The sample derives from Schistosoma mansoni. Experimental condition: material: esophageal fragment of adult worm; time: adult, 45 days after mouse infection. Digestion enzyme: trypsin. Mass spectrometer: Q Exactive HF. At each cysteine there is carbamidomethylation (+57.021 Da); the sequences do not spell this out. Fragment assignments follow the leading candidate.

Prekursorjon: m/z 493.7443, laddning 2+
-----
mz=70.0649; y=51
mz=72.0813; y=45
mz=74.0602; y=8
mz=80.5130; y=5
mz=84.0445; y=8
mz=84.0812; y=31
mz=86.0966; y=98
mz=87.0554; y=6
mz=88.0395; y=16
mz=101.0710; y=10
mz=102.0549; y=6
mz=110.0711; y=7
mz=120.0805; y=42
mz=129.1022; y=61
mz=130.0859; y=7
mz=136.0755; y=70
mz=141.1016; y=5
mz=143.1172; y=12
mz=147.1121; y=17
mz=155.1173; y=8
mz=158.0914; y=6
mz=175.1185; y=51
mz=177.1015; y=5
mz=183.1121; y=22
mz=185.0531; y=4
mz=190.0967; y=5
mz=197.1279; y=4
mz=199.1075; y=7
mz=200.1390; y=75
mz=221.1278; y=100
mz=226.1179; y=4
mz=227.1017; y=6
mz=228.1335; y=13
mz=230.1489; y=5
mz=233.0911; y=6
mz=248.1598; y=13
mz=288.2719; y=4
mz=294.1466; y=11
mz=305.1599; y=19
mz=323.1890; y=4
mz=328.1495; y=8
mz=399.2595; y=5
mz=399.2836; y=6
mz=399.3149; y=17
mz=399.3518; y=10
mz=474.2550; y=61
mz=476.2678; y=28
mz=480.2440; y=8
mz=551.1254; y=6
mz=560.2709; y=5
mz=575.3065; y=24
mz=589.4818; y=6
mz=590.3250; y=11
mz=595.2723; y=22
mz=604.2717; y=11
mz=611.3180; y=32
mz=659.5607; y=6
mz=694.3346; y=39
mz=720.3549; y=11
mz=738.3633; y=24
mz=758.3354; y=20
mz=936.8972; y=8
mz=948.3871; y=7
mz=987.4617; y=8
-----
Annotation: y1+ +K (147.1121), y2+ +T (248.1598), y4+ +PE (474.2550), y5+ +T (575.3065), y6+ +Y (738.3633), y1-H2O+ (129.1022), y1-NH3+ (130.0859), y2-H2O+ (230.1489), y6-H2O+ (720.3549), a1+ (74.0602), a2+ (221.1278), internal-TPE (328.1495), immonium P (70.0649), immonium E-H2O (84.0445), immonium K-NH3 (84.0812), immonium E (102.0549), immonium F (120.0805), immonium Y (136.0755)
Proposed peptides:
1. TFYTPETK | almost certain, 99%
Molecular formula: C46H67N9O15
Precursor error: -1.6 ppm
Matched intensity: 43%
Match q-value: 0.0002
Measured neutral mass: 985.474 Da